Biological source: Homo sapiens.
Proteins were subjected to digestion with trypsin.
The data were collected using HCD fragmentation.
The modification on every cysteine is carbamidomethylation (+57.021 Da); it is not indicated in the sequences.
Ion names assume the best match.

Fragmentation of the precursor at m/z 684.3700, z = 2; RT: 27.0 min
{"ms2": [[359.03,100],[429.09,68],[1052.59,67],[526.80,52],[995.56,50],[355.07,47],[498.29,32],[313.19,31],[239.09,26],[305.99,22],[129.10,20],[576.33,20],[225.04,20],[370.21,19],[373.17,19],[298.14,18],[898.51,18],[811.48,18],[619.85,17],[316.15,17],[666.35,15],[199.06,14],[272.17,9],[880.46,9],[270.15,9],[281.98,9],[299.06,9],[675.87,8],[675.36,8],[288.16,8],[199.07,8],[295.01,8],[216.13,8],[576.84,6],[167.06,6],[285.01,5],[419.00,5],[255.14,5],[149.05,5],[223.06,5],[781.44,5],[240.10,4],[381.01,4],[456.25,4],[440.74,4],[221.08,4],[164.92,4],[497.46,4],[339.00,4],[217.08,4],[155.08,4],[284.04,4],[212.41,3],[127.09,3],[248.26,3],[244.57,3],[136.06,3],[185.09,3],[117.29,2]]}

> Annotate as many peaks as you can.
127.09 = int GP-28, 155.08 = int GP, 185.09 = int PS, 199.07 = b2-18, 216.13 = int SK, 217.08 = b2, 255.14 = y2-17, 272.17 = y2, 288.16 = a3, 298.14 = b3-18, 313.19 = int PSK, 316.15 = b3, 370.21 = int GPSK, 373.17 = b4, 498.29 = y9(2+), 526.80 = y10(2+), 576.33 = y11(2+), 619.85 = y12(2+), 666.35 = y6-17, 675.36 = prec-18(2+), 675.87 = prec-18(2+) M+1, 811.48 = y7, 898.51 = y8, 995.56 = y9, 1052.59 = y10

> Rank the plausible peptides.
[+42.0106]-SSVGPSKPVSQPR
Probability correct: 99%
Also possible: none in contention

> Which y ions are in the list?
y2, y7, y8, y9, y10, y11 and y12.